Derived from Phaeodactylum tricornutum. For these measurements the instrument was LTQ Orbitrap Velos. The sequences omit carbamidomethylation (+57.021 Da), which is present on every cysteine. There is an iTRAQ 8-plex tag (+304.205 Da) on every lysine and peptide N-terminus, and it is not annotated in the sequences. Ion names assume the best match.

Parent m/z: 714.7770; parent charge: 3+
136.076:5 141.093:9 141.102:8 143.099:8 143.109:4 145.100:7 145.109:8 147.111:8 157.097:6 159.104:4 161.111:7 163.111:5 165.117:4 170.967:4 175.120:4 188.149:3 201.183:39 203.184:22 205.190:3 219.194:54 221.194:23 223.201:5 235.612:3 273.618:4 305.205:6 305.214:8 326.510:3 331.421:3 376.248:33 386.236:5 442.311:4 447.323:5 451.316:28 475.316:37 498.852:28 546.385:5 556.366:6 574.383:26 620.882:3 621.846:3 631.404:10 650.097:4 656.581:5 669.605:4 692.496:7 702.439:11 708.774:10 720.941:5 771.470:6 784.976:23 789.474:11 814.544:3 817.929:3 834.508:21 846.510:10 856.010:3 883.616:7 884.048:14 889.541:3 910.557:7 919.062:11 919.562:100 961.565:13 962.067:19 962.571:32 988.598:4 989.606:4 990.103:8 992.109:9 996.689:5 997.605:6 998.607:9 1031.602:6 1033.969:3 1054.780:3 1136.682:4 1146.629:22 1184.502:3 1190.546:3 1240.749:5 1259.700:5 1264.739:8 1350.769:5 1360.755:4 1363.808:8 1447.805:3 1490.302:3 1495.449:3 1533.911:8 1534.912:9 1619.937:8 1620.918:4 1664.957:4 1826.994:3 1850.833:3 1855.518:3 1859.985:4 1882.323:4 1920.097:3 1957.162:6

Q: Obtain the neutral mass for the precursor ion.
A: Taking the proton mass 1.00728 off the m/z and then multiplying by 3 gives 2141.309 Da.

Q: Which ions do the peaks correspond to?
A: 451.316 y1, 883.616 y2, 442.311 y2^2, 996.689 y3, 498.852 y3^2, 556.366 y4^2, 1240.749 y5, 620.882 y5^2, 720.941 y7^2, 784.976 y9^2, 834.508 y10^2, 884.048 y11^2, 376.248 b1, 475.316 b2, 574.383 b3, 631.404 b4, 702.439 b5, 789.474 b6, 1031.602 b8, 1146.629 b9, 1259.700 b10, 846.510 b11^2, 771.470 b6-H2O, 447.323 a2, 546.385 a3, 708.774 precursor-H2O^3, 305.214 cleaved tag

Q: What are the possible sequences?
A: AVVGASLEDIKK (confidence 99%)

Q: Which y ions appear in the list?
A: y1, y2, y3, y4, y5, y7, y9, y10 and y11.

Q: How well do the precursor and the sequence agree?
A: We calculate m/z 714.7802, so the error is -4.5 ppm.

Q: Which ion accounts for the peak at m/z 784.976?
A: The signal at m/z 784.976 is annotated y9^2: the last 9 residues (GASLEDIKK), charge 2+.

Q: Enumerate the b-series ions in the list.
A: b1, b2, b3, b4, b5, b6, b8, b9, b10 and b11.